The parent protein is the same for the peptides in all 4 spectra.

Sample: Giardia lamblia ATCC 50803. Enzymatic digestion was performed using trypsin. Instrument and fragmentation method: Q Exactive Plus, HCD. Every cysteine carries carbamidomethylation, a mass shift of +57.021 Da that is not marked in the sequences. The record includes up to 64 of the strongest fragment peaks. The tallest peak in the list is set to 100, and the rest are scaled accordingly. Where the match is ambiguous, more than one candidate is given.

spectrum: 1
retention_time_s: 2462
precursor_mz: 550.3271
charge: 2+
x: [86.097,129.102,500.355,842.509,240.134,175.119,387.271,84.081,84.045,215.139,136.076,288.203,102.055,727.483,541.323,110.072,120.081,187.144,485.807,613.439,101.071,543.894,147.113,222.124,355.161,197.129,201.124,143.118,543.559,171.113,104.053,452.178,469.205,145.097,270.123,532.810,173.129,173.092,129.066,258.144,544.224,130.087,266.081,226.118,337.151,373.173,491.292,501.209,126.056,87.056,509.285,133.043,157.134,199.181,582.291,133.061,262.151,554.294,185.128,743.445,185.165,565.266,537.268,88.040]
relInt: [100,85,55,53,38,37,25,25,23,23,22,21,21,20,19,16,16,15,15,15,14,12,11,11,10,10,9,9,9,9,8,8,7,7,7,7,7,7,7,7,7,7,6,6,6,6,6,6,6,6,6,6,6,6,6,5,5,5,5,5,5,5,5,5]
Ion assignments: immonium E-H2O = 84.05, immonium K-NH3 = 84.08, immonium L/I = 86.10, immonium N = 87.06, immonium D = 88.04, a1 = 102.06, y1 = 175.12, b2-H2O = 240.13, b2 = 258.14, y2 = 288.20, b3-H2O = 355.16, b3 = 373.17, y3 = 387.27, b4-H2O = 469.21, y8++ = 485.81, y4 = 500.36, precursor-H2O++ = 541.32, b5-H2O = 582.29, y5 = 613.44, y6 = 727.48, y7 = 842.51
Likeliest peptide: EKDNILVIR (high)

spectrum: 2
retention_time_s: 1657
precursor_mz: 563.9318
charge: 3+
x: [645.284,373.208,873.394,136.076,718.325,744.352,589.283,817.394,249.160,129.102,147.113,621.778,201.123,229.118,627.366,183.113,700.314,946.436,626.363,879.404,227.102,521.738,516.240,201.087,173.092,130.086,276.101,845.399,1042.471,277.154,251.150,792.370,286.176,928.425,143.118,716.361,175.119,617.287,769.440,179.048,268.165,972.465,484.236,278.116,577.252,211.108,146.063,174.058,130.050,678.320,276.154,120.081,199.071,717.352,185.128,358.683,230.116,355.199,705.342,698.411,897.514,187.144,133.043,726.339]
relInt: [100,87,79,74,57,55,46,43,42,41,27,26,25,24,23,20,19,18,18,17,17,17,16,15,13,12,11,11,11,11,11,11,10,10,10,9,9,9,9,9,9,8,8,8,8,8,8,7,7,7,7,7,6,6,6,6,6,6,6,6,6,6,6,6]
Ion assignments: y1-H2O = 129.10, y1-NH3 = 130.09, y1 = 147.11, int. EV-CO = 201.12, int. EV-H2O = 211.11, int. EP = 227.10, int. EV = 229.12, y2 = 276.15, y3-H2O = 355.20, y3 = 373.21, y4-H2O = 484.24, b4 = 516.24, y5 = 589.28, a5 = 617.29, b5 = 645.28, y6-H2O = 700.31, a6 = 716.36, y6 = 718.33, b6-H2O = 726.34, b6 = 744.35, y7 = 817.39, precursor++ = 845.40, b7 = 873.39, y8-H2O = 928.43, y8 = 946.44, b8 = 972.47
Likeliest peptide: TREEEVEVESEPEK (high)

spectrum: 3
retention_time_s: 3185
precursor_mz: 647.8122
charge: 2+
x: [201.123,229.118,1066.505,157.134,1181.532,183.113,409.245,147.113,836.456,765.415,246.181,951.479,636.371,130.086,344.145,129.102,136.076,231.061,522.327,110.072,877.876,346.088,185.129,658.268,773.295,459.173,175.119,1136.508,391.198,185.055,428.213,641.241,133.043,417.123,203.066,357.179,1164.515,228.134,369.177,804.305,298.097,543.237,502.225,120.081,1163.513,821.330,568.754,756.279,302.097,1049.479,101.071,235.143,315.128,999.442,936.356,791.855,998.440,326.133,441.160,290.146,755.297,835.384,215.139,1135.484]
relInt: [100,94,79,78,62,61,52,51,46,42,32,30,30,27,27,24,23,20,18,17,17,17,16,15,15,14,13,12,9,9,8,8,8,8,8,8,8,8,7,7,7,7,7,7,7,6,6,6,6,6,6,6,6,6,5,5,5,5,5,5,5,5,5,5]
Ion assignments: y1-H2O = 129.10, y1-NH3 = 130.09, immonium Y = 136.08, y1 = 147.11, a2 = 201.12, int. DD-CO = 203.07, int. NL = 228.13, b2 = 229.12, int. DD = 231.06, y2 = 246.18, int. DDA = 302.10, int. AEN = 315.13, b3-H2O = 326.13, b3 = 344.15, int. DDD = 346.09, int. ENL = 357.18, int. NLY = 391.20, y3 = 409.25, int. DDDA = 417.12, int. AENL = 428.21, b4-H2O = 441.16, b4 = 459.17, y4 = 522.33, y5 = 636.37, b6-H2O = 641.24, y6 = 765.42, b7 = 773.30, y7 = 836.46, y8 = 951.48, y9-NH3 = 1049.48, y9 = 1066.51, y10-H2O = 1163.51, y10-NH3 = 1164.52, y10 = 1181.53
Likeliest peptide: LDDDAENLYVK (high)

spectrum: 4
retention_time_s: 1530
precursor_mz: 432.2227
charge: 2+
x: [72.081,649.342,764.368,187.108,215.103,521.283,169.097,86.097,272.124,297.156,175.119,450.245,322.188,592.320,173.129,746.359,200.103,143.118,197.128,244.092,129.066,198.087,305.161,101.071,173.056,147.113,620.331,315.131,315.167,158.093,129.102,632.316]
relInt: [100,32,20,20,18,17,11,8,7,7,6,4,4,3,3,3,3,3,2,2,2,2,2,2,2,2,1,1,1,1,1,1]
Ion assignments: immonium V = 72.08, immonium Q = 101.07, int. GA = 129.07, y1-NH3 = 158.09, int. DG = 173.06, y1 = 175.12, a2 = 187.11, int. AQ = 200.10, b2 = 215.10, int. DGA = 244.09, b3 = 272.12, y2-NH3 = 305.16, int. DGAA = 315.13, y2 = 322.19, y3 = 450.25, y4 = 521.28, y5 = 592.32, y6-NH3 = 632.32, y6 = 649.34, y7-H2O = 746.36, y7 = 764.37
Likeliest peptide: VDGAAQFR (high)

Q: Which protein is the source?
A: Heat shock protein 90 (GL50803_0098054, A0A644F9H9, Giardia intestinalis).

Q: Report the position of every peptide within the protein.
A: EKDNILVIR (70-78), TREEEVEVESEPEK (213-226), VDGAAQFR (310-317), LDDDAENLYVK (630-640).

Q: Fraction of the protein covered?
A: A total of 42 of 704 residues (6%).